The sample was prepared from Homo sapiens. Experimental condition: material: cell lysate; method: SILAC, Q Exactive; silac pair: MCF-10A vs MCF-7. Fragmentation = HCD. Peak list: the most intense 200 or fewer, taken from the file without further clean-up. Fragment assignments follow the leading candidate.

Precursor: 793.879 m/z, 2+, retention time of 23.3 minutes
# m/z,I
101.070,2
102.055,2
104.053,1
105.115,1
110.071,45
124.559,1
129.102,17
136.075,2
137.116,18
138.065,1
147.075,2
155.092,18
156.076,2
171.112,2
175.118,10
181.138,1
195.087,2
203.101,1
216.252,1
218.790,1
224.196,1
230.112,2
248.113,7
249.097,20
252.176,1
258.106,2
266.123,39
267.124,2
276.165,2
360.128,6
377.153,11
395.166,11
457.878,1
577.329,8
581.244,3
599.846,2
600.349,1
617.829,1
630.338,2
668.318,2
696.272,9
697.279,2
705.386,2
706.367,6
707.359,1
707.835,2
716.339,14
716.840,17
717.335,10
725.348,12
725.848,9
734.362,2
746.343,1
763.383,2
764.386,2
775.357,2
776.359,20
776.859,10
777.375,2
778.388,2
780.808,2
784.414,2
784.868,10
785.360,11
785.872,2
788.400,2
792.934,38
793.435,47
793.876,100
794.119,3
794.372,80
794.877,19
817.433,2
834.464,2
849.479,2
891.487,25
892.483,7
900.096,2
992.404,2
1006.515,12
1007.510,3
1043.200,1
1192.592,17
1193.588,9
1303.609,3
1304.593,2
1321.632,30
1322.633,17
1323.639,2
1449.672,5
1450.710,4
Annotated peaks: imm. Q at 101.070, imm. E at 102.055, imm. H at 110.071, y1 at 175.118, int(QE-CO) at 230.112, b2-H2O at 248.113, b2-NH3 at 249.097, int(QE) at 258.106, b2 at 266.123, b2 M+1 at 267.124, y2 at 276.165, b6²⁺ at 377.153, b3 at 395.166, y5 at 577.329, b4 at 581.244, b5 at 696.272, b5 M+1 at 697.279, y6 at 706.367, y12-H2O²⁺ at 716.339, y12-NH3²⁺ at 716.840, y12-NH3²⁺ M+1 at 717.335, y12²⁺ at 725.348, y12²⁺ M+1 at 725.848, precursor-H2O²⁺ at 784.868, precursor-NH3²⁺ at 785.360, precursor²⁺ at 793.876, precursor²⁺ M+1 at 794.372, precursor²⁺ M+2 at 794.877, y7-NH3 at 817.433, y7 at 834.464, y8 at 891.487, y8 M+1 at 892.483, y9 at 1006.515, y9 M+1 at 1007.510, y10 at 1192.592, y10 M+1 at 1193.588, y11 at 1321.632, y11 M+1 at 1322.633, y11 M+2 at 1323.639
Shortlist: {"HQEWDGKESTITR": "confident"}
Modified residues: none
Explained intensity: 70%
Neutral mass: 1585.743 Da
Order not shown by the fragments: S9-I11